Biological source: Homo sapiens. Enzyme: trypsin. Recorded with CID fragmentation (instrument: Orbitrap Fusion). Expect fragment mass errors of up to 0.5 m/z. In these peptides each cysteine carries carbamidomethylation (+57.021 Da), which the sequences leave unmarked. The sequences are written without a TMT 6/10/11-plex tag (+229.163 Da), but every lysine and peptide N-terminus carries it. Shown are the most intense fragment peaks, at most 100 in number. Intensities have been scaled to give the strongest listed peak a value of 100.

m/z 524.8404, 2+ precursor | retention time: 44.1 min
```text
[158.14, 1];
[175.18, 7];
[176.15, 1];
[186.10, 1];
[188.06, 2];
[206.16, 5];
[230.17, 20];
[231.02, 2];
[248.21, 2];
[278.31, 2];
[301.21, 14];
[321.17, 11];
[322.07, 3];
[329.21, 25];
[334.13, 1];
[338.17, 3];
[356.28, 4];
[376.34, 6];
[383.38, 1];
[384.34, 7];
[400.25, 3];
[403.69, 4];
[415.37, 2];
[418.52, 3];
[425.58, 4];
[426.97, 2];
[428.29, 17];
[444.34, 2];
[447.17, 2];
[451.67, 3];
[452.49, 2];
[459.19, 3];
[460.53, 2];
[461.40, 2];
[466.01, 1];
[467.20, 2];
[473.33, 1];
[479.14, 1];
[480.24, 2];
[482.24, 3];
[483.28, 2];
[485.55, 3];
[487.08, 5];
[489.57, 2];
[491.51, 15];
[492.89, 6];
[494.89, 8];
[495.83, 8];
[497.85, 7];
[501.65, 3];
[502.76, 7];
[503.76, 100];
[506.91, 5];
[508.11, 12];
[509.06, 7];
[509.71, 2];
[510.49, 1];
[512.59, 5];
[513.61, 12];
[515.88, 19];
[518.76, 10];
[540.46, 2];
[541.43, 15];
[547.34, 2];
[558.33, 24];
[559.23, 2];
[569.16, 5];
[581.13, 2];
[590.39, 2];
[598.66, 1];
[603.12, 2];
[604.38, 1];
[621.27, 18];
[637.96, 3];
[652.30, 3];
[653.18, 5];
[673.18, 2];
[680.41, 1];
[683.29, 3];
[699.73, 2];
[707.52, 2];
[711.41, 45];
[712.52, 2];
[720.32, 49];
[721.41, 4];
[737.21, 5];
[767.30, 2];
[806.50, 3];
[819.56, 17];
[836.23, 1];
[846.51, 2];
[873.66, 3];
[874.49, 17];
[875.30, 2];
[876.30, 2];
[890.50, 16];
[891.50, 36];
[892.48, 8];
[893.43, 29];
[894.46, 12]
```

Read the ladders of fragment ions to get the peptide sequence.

With m/z 524.8404 and charge 2+, the precursor has a neutral mass of 1047.666 Da.

y ions read from the C-terminal end; the starting point is water plus a proton (19.018):
y1 175.18: +156.16 = R
y2 338.17: +162.99 = Y
y4 508.11: +169.94 = a gap that fits A + V, or G + L/I (order open)
y5 621.27: +113.16 = L/I
y6 720.32: +99.05 = V
The gap from the last y ion to the whole peptide (MH+) is 328.35, which corresponds to V with the terminal +229.16

b ladder (N-terminus first), start = proton (1.007):
b1 329.21: +328.20 = V with the terminal +229.16
b2 428.29: +99.08 = V
b3 541.43: +113.14 = L/I
b5 711.41: +169.98 = a gap that fits A + V, or G + L/I (order open)
b6 874.49: +163.08 = Y
(MH+ - H2O) less the final b ion: 156.17 = R

Partial sequence: VVL[169.98 Da]YR. L = Leu or Ile.

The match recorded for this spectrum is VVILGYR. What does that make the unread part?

169.98: LG, 170.106 by calculation
The peptide's calculated mass is 1047.664 Da.

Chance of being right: 0.90
Explained peaks: {"175.18": "y1", "301.21": "a1", "321.17": "y2-NH3", "329.21": "b1", "338.17": "y2", "400.25": "a2", "428.29": "b2", "508.11": "y4", "515.88": "precursor-H2O^2+", "541.43": "b3", "621.27": "y5", "711.41": "b5", "712.52": "b5 M+1", "720.32": "y6", "721.41": "y6 M+1", "846.51": "a6", "874.49": "b6", "875.30": "b6 M+1"}